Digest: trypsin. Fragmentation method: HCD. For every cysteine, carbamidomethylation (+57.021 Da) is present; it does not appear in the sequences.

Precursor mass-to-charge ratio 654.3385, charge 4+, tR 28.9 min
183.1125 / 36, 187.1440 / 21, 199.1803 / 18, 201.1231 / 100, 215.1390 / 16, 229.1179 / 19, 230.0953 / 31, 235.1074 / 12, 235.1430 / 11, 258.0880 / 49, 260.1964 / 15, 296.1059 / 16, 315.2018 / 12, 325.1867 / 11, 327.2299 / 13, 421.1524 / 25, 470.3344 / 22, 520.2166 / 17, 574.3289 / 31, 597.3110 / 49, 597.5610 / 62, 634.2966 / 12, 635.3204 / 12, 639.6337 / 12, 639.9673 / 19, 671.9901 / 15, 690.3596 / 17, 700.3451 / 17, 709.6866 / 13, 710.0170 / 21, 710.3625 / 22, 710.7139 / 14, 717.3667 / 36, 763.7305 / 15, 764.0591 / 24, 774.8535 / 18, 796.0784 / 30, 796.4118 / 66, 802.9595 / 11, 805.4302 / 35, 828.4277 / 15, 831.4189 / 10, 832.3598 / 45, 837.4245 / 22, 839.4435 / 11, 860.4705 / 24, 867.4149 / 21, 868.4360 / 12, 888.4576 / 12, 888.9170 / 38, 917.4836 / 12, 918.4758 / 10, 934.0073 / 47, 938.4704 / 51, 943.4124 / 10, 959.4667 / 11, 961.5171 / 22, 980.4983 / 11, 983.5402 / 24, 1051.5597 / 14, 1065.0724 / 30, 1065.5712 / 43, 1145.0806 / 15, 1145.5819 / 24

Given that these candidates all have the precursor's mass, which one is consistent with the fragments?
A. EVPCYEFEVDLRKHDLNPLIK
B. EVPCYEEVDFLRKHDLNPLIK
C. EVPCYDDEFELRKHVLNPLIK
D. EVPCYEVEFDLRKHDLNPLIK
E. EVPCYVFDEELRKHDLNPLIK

E
The b and y ion matches total 10 for A, 10 for B, 10 for C, 10 for D and 13 for E.

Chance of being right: 99%
What each peak is:
- 187.1440: y3++
- 201.1231: a2
- 229.1179: b2
- 260.1964: y2
- 325.1867: LNP internal
- 421.1524: PCY internal
- 470.3344: y4
- 597.3110: y19++++
- 597.5610: y19++++ isotope
- 639.9673: b15+++
- 763.7305: y18+++
- 764.0591: y18+++ isotope
- 796.0784: y19+++
- 796.4118: y19+++ isotope
- 802.9595: y13++
- 860.4705: y14++
- 934.0073: y15++
- 983.5402: y16++
- 1065.0724: y17++
- 1065.5712: y17++ isotope
- 1145.0806: y18++
- 1145.5819: y18++ isotope